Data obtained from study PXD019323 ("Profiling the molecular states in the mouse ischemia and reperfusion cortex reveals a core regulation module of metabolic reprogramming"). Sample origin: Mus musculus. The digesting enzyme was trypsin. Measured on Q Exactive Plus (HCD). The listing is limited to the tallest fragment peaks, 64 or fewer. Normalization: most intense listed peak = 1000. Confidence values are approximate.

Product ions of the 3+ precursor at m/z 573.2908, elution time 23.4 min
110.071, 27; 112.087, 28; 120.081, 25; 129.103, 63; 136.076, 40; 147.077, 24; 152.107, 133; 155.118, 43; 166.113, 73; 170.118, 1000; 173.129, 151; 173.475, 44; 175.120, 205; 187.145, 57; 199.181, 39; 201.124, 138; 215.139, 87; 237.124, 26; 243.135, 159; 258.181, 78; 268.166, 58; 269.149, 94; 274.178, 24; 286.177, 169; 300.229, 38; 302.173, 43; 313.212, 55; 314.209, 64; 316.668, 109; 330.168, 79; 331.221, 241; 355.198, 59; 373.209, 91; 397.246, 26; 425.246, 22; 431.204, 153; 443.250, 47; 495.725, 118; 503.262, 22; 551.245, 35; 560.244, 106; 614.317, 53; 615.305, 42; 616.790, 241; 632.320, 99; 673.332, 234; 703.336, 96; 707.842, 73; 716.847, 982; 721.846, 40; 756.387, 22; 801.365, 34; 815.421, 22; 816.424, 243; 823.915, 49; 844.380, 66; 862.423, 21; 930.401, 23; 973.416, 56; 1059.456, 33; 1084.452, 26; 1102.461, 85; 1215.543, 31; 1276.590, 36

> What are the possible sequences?
1) AK[hydroxyisobutyryl]SLIEEGGDWDRR (good, 90%)

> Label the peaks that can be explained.
716.85 → y12^2
616.79 → y10^2
331.22 → y2
673.33 → y11^2
175.12 → y1
286.18 → b2
243.14 → int IE
431.20 → y7^2
173.13 → int SL-CO
201.12 → int SL
495.73 → y8^2
316.67 → y4^2
560.24 → y9^2
632.32 → y4
269.15 → b2-NH3
373.21 → b3
215.14 → int IE-CO
1102.46 → y9-NH3
258.18 → a2
707.84 → y12-H2O^2
166.11 → y2^2
844.38 → y7-NH3
314.21 → int SLI
355.20 → b3-H2O
268.17 → b2-H2O
973.42 → y8-NH3
313.21 → y2-H2O
614.32 → y4-H2O
823.92 → y13^2
443.25 → int SLIE
302.17 → int K[hydroxyisobutyryl]S
615.31 → y4-NH3
551.25 → y9-H2O^2
1215.54 → y10-NH3
112.09 → immonium R-NH3
274.18 → int K[hydroxyisobutyryl]S-CO

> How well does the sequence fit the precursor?
Error +4.3 ppm vs. calculated m/z 573.2883.

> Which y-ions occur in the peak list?
y1, y2, y4, y7, y8, y9, y10, y11, y12 and y13.

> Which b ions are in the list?
b2 and b3.

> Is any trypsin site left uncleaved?
Yes, 1: after R13.